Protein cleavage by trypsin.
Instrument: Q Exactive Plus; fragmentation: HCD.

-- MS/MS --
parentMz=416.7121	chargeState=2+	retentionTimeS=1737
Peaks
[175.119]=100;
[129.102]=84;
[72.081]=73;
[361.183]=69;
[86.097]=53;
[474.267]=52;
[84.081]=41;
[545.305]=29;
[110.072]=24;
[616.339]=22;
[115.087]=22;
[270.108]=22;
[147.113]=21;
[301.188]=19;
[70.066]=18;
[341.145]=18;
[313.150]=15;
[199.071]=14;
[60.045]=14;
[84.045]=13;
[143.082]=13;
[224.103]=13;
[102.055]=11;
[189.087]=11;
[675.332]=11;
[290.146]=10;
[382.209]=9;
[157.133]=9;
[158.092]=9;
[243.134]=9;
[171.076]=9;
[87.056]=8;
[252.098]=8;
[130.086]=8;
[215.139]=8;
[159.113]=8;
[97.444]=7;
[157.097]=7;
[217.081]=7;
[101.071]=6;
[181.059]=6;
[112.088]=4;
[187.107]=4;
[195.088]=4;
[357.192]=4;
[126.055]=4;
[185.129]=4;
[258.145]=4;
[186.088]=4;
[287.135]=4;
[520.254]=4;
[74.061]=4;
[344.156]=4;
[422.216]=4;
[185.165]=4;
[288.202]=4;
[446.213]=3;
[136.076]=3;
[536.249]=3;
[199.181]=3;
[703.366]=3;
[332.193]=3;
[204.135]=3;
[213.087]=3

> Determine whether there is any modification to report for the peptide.
No, there is none to report.

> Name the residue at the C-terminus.
Residue: arginine (R).

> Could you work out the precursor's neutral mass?
It comes to 831.410 Da, via (m/z − 1.00728) × 2.

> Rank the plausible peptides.
ESAALADR (99%)

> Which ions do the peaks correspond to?
y1 175.119; y3 361.183; L/I immonium 86.097; y4 474.267; y5 545.305; y6 616.339; internal AA-CO 115.087; b3-H2O 270.108; b4-H2O 341.145; b2-H2O 199.071; S immonium 60.045; E-H2O immonium 84.045; internal AA 143.082; a1 102.055; a2 189.087; y2 290.146; internal AL-CO 157.133; y1-NH3 158.092; b2 217.081; R-NH3 immonium 112.088; internal AL 185.129; y3-NH3 344.156; y7 703.366

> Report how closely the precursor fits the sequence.
Error in ppm: +1.2 (calculated m/z 416.7116).